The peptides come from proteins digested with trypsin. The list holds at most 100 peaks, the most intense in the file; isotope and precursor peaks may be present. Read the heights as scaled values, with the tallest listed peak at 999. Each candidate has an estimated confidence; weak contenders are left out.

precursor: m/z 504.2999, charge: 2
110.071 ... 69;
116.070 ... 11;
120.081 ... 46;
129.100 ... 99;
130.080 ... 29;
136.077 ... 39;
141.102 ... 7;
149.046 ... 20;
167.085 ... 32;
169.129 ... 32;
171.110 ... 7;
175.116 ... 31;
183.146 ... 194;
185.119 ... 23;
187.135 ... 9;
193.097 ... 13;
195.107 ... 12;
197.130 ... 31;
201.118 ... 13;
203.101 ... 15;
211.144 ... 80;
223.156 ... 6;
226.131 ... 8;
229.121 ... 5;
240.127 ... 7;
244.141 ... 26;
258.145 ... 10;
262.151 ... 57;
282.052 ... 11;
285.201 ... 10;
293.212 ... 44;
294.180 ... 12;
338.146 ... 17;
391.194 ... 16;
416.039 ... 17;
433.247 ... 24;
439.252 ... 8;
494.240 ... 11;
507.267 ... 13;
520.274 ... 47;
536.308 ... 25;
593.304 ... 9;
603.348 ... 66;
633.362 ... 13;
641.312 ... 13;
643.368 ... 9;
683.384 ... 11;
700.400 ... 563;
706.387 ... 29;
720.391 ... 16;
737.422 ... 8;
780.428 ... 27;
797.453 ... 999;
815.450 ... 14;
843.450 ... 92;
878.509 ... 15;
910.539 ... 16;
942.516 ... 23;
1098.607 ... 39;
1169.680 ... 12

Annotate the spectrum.
197.130	int(PV)
211.144	b2
244.141	y2-H2O
262.151	y2
294.180	int(PPV)
391.194	y3
439.252	int(PVLE)
536.308	int(PPVLE)
603.348	y5
700.400	y6
780.428	y7-NH3
797.453	y7
910.539	y8

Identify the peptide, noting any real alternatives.
1. PLPPVLESR: 99%